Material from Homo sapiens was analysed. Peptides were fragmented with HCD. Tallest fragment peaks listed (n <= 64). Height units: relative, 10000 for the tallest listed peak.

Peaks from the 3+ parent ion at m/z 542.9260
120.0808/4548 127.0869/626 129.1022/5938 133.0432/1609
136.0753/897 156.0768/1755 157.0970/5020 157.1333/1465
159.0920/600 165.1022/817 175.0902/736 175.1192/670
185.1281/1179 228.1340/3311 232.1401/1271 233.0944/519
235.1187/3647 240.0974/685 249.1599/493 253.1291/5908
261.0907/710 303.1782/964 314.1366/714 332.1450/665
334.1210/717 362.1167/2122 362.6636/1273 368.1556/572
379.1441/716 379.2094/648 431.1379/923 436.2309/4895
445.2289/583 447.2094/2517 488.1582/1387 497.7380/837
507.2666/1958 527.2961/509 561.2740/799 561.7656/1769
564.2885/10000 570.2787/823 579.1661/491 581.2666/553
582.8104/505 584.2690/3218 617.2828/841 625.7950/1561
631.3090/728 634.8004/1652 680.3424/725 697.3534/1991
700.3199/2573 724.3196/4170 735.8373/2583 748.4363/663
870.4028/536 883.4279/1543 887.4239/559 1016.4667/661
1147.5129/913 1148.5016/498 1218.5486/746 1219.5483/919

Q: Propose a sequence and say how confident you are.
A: (+43.01)-LAMEQQWLHGHPH, probability 99%

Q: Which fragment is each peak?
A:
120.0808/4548[n/a] 127.0869/626[n/a] 129.1022/5938[a1+] 133.0432/1609[n/a]
136.0753/897[n/a] 156.0768/1755[y1+] 157.0970/5020[b1+] 157.1333/1465[n/a]
159.0920/600[imm W] 165.1022/817[n/a] 175.0902/736[n/a] 175.1192/670[n/a]
185.1281/1179[n/a] 228.1340/3311[b2+] 232.1401/1271[n/a] 233.0944/519[internal-ME-CO]
235.1187/3647[y2-H2O+] 240.0974/685[n/a] 249.1599/493[n/a] 253.1291/5908[y2+]
261.0907/710[internal-ME] 303.1782/964[n/a] 314.1366/714[n/a] 332.1450/665[internal-HGH]
334.1210/717[n/a] 362.1167/2122[n/a] 362.6636/1273[n/a] 368.1556/572[n/a]
379.1441/716[n/a] 379.2094/648[n/a] 431.1379/923[n/a] 436.2309/4895[n/a]
445.2289/583[internal-LHGH] 447.2094/2517[y4+] 488.1582/1387[n/a] 497.7380/837[y8-NH3++]
507.2666/1958[n/a] 527.2961/509[n/a] 561.2740/799[n/a] 561.7656/1769[y9-NH3++]
564.2885/10000[n/a] 570.2787/823[y9++] 579.1661/491[n/a] 581.2666/553[n/a]
582.8104/505[n/a] 584.2690/3218[y5+] 617.2828/841[n/a] 625.7950/1561[y10-H2O++]
631.3090/728[n/a] 634.8004/1652[y10++] 680.3424/725[n/a] 697.3534/1991[y6+]
700.3199/2573[y11++] 724.3196/4170[n/a] 735.8373/2583[y12++] 748.4363/663[n/a]
870.4028/536[n/a] 883.4279/1543[y7+] 887.4239/559[n/a] 1016.4667/661[n/a]
1147.5129/913[n/a] 1148.5016/498[n/a] 1218.5486/746[n/a] 1219.5483/919[n/a]